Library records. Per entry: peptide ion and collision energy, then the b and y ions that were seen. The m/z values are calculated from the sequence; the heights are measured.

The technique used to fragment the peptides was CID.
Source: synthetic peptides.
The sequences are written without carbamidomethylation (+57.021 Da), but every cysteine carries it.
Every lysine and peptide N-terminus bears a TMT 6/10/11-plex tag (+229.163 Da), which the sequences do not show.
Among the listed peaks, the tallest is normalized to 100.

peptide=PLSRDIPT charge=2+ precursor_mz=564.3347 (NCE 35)
* 399.737 = 100 <b5++>
* 456.279 = 19 <b6++>
* 217.118 = 15 <y2>
* 504.806 = 14 <b7++>
* 911.551 = 10 <b6>
* 798.467 = 9 <b5>
* 342.224 = 8 <b4++>
* 440.307 = 5 <b2>
* 527.339 = 4 <b3>
* 688.362 = 4 <y6>
* 330.202 = 3 <y3>
* 801.446 = 2 <y7>

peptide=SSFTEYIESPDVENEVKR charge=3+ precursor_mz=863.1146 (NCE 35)
* 551.825 = 100 <y7++>
* 781.393 = 29 <b5>
* 1217.669 = 28 <y8>
* 944.456 = 26 <b6>
* 1186.583 = 23 <b8>
* 657.864 = 22 <y9++>
* 437.769 = 21 <y5++>
* 903.975 = 18 <y13++>
* 1057.540 = 13 <b7>
* 1485.695 = 13 <b11>
* 1207.112 = 12 <b17++>
* 1314.721 = 12 <y9>
* 1273.615 = 11 <b9>
* 1019.021 = 10 <y15++>
* 1136.071 = 8 <y17++>
* 968.497 = 7 <y14++>
* 652.350 = 6 <b4>
* 874.531 = 6 <y5>
* 1003.573 = 6 <y6>
* 1092.555 = 6 <y16++>
* 1401.754 = 6 <y10>
* 1102.642 = 5 <y7>
* 316.226 = 4 <y3++>
* 317.202 = 4 <b1>
* 404.234 = 4 <b2>
* 631.445 = 4 <y3>
* 1530.796 = 4 <y11>
* 502.290 = 3 <y6++>
* 532.377 = 2 <y2>
* 760.488 = 2 <y4>
* 822.444 = 2 <y12++>
* 1713.806 = 2 <b13>
* 380.748 = 1 <y4++>
* 1584.763 = 1 <b12>
* 1643.880 = 1 <y12>

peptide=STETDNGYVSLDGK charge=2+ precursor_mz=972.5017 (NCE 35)
* 433.297 = 100 <y2>
* 1511.706 = 93 <b12>
* 763.367 = 81 <b5>
* 1181.636 = 71 <y9>
* 748.440 = 39 <y5>
* 1196.563 = 30 <b9>
* 1097.495 = 27 <b8>
* 847.509 = 23 <y6>
* 1397.711 = 18 <y11>
* 547.292 = 16 <b3>
* 1067.593 = 15 <y8>
* 877.410 = 13 <b6>
* 934.432 = 13 <b7>
* 548.324 = 12 <y3>
* 661.408 = 9 <y4>
* 763.880 = 8 <y12++>
* 1010.572 = 8 <y7>
* 1283.595 = 8 <b10>
* 1296.663 = 7 <y10>
* 648.340 = 6 <b4>
* 1396.679 = 6 <b11>
* 1627.801 = 5 <y13>
* 1526.754 = 4 <y12>
* 317.202 = 3 <b1>
* 376.276 = 3 <y1>
* 418.250 = 3 <b2>
* 1568.728 = 2 <b13>

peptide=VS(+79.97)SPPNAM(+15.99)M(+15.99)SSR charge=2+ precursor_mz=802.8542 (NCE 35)
* 1022.439 = 100 <y9>
* 1109.471 = 78 <y10>
* 583.269 = 34 <b3>
* 329.239 = 26 <b1>
* 496.218 = 26 <y4>
* 680.322 = 20 <b4>
* 714.291 = 15 <y6>
* 891.417 = 11 <b6>
* 925.387 = 9 <y8>
* 962.455 = 9 <b7>
* 555.239 = 6 <y10++>
* 643.254 = 6 <y5>
* 1276.470 = 6 <y11>
* 349.183 = 4 <y3>
* 262.151 = 2 <y2>
* 357.649 = 2 <y6++>
* 1256.525 = 2 <b9>
* 511.723 = 1 <y9++>
* 828.334 = 1 <y7>

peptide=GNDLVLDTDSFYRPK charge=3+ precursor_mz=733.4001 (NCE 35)
* 621.838 = 100 <y8++>
* 513.800 = 96 <y6++>
* 841.498 = 50 <b6>
* 956.525 = 49 <b7>
* 516.262 = 44 <b3>
* 473.328 = 38 <y2>
* 1172.600 = 34 <b9>
* 629.430 = 23 <y3>
* 376.276 = 16 <y1>
* 863.436 = 16 <b13++>
* 679.351 = 12 <y9++>
* 785.427 = 9 <y11++>
* 911.962 = 7 <b14++>
* 899.483 = 5 <y13++>
* 939.561 = 5 <y5>
* 1026.593 = 5 <y6>
* 571.314 = 4 <y7++>
* 1357.695 = 4 <y9>
* 401.235 = 3 <b2>
* 792.493 = 3 <y4>
* 1141.620 = 3 <y7>
* 1242.668 = 3 <y8>
* 1470.779 = 3 <y10>
* 396.750 = 2 <y4++>
* 470.284 = 2 <y5++>
* 1259.632 = 2 <b10>
* 287.192 = 1 <b1>
* 735.893 = 1 <y10++>
* 1057.573 = 1 <b8>
* 1406.700 = 1 <b11>
* 1569.847 = 1 <y11>

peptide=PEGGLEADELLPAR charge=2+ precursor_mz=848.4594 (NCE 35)
* 998.499 = 100 <b8>
* 698.420 = 98 <y6>
* 1240.653 = 62 <y12>
* 1127.542 = 34 <b9>
* 812.435 = 33 <b6>
* 456.293 = 29 <y4>
* 569.377 = 29 <y5>
* 1353.710 = 29 <b11>
* 884.484 = 28 <y8>
* 570.308 = 18 <b4>
* 683.393 = 16 <b5>
* 813.446 = 15 <y7>
* 343.209 = 12 <y3>
* 883.472 = 11 <b7>
* 1013.526 = 10 <y9>
* 1521.800 = 10 <b13>
* 1183.632 = 8 <y11>
* 1126.610 = 6 <y10>
* 513.287 = 5 <b3>
* 1369.696 = 4 <y13>
* 327.223 = 2 <b1>

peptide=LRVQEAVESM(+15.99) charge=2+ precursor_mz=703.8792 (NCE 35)
* 577.840 = 100 <b8++>
* 621.356 = 75 <b9++>
* 1025.630 = 38 <b7>
* 1154.673 = 25 <b8>
* 513.319 = 19 <b7++>
* 463.785 = 12 <b6++>
* 499.355 = 12 <b2>
* 926.562 = 12 <b6>
* 253.085 = 6 <y2>
* 428.266 = 6 <b5++>
* 726.482 = 6 <b4>
* 855.525 = 6 <b5>
* 1241.705 = 6 <b9>

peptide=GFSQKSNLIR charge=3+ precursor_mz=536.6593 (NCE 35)
* 661.393 = 100 <y9++>
* 604.345 = 94 <b7++>
* 660.887 = 65 <b8++>
* 717.429 = 54 <b9++>
* 175.119 = 19 <y1>
* 503.808 = 16 <b5++>
* 547.324 = 11 <b6++>
* 587.859 = 10 <y8++>
* 521.292 = 9 <b3>
* 434.260 = 6 <b2>
* 602.362 = 5 <y5>
* 480.314 = 4 <y6++>
* 515.330 = 4 <y4>
* 649.351 = 4 <b4>
* 287.192 = 3 <b1>
* 288.203 = 3 <y2>
* 544.343 = 3 <y7++>
* 401.287 = 2 <y3>

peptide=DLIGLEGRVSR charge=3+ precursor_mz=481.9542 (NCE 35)
* 287.675 = 100 <y5++>
* 550.333 = 40 <y10++>
* 628.387 = 37 <b4>
* 635.372 = 31 <b10++>
* 458.281 = 24 <b2>
* 870.513 = 24 <b6>
* 345.197 = 15 <b1>
* 571.365 = 14 <b3>
* 741.471 = 14 <b5>
* 361.219 = 11 <y3>
* 542.322 = 11 <b8++>
* 175.119 = 9 <y1>
* 262.151 = 7 <y2>
* 437.249 = 6 <y8++>
* 493.791 = 5 <y9++>
* 574.342 = 4 <y5>
* 591.856 = 4 <b9++>
* 408.738 = 3 <y7++>
* 352.196 = 2 <y6++>
* 703.385 = 2 <y6>

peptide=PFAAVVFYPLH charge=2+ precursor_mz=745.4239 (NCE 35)
* 1124.634 = 100 <b8>
* 961.571 = 68 <b7>
* 814.502 = 51 <b6>
* 366.214 = 46 <y3>
* 715.434 = 40 <b5>
* 1334.771 = 27 <b10>
* 529.277 = 16 <y4>
* 616.366 = 13 <b4>
* 676.345 = 12 <y5>
* 545.328 = 7 <b3>
* 775.414 = 5 <y6>
* 474.291 = 3 <b2>
* 945.519 = 3 <y8>
* 582.316 = 2 <y10++>
* 874.482 = 2 <y7>
* 1016.556 = 2 <y9>
* 1221.687 = 2 <b9>
* 269.161 = 1 <y2>
* 1163.625 = 1 <y10>

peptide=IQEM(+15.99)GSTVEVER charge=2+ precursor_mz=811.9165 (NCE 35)
* 600.355 = 100 <b3>
* 403.230 = 96 <y3>
* 343.254 = 73 <b1>
* 1023.478 = 67 <y9>
* 471.313 = 65 <b2>
* 1448.714 = 63 <b11>
* 1220.603 = 57 <b9>
* 1280.579 = 57 <y11>
* 876.442 = 47 <y8>
* 747.391 = 39 <b4>
* 1091.560 = 37 <b8>
* 1152.520 = 35 <y10>
* 532.273 = 33 <y4>
* 804.412 = 31 <b5>
* 891.444 = 27 <b6>
* 992.492 = 24 <b7>
* 631.341 = 22 <y5>
* 732.389 = 22 <y6>
* 1319.671 = 16 <b10>
* 304.162 = 8 <y2>
* 819.421 = 8 <y7>

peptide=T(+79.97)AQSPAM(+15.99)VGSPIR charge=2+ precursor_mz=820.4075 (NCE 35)
* 943.503 = 100 <y9>
* 610.280 = 70 <b3>
* 1229.631 = 68 <y12>
* 1030.535 = 63 <y10>
* 411.184 = 46 <b1>
* 529.309 = 37 <y5>
* 697.312 = 29 <b4>
* 385.256 = 28 <y3>
* 1158.594 = 28 <y11>
* 1012.437 = 27 <b7>
* 628.378 = 23 <y6>
* 1111.506 = 22 <b8>
* 472.288 = 19 <y4>
* 794.365 = 17 <b5>
* 1168.527 = 16 <b9>
* 1465.696 = 15 <b12>
* 482.221 = 13 <b2>
* 865.402 = 13 <b6>
* 775.413 = 10 <y7>
* 615.319 = 6 <y12++>
* 846.450 = 5 <y8>
* 314.692 = 3 <y6++>
* 579.800 = 3 <y11++>
* 288.203 = 2 <y2>
* 515.771 = 2 <y10++>
* 1352.612 = 2 <b11>
* 423.729 = 1 <y8++>
* 1255.559 = 1 <b10>

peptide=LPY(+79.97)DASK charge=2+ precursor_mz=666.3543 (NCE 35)
* 989.454 = 100 <y6>
* 343.254 = 54 <b1>
* 534.345 = 34 <y3>
* 798.364 = 27 <b4>
* 495.231 = 13 <y6++>
* 376.276 = 9 <y1>
* 649.372 = 9 <y4>
* 463.308 = 4 <y2>
* 892.401 = 4 <y5>
* 956.433 = 3 <b6>
* 869.401 = 2 <b5>
* 683.337 = 1 <b3>